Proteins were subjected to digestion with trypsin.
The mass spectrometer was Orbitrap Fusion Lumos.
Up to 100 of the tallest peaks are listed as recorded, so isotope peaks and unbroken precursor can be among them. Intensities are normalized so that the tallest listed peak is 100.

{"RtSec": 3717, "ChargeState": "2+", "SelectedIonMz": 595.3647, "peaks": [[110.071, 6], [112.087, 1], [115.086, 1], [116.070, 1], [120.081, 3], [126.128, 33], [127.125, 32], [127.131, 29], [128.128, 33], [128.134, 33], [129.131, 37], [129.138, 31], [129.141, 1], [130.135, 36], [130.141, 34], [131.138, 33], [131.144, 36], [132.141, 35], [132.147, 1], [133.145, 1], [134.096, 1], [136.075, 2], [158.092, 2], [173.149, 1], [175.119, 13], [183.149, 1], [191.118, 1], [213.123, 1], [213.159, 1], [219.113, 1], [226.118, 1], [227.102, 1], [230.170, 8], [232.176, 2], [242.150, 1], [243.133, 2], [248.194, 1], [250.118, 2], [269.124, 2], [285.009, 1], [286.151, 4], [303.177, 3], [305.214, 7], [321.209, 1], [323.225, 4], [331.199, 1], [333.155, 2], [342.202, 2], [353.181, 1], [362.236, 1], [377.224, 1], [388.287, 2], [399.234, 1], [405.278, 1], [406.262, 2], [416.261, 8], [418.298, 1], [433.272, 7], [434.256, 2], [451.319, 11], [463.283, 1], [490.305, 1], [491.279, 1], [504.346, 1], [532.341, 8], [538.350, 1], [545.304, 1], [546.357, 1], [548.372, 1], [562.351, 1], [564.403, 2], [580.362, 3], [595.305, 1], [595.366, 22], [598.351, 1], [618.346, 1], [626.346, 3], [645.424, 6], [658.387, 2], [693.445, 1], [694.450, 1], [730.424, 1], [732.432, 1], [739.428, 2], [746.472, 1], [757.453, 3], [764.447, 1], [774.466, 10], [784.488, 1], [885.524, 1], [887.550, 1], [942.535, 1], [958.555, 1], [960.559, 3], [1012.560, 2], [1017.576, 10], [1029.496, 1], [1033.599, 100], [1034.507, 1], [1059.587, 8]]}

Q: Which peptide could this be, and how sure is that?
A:
1) (+304.21)-QVLEIQR (confidence 0.90)
2) (+304.21)-QVLELQR (confidence 0.05)
The sequence fits with Ile and with Leu.

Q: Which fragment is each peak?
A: imm(R-17) at 112.087, reporter at 126.128, reporter at 127.125, reporter at 127.131, reporter at 128.128, reporter at 128.134, reporter at 129.131, reporter at 129.138, reporter at 129.141, reporter at 130.135, reporter at 130.141, reporter at 131.138, reporter at 131.144, reporter at 132.141, reporter at 132.147, reporter at 133.145, y1-17 at 158.092, y1 at 175.119, y2-17 at 286.151, y2 at 303.177, intact tag at 305.214, internal-VLE at 342.202, y3-17 at 399.234, a1 at 405.278, y3 at 416.261, b1 at 433.272, a2 at 504.346, b2 at 532.341, y4 at 545.304, parent(2+) at 595.366, b3 at 645.424, y5 at 658.387, a4 at 746.472, y6 at 757.453, b4 at 774.466, b5 at 887.550

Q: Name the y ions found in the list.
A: y1, y2, y3, y4, y5 and y6.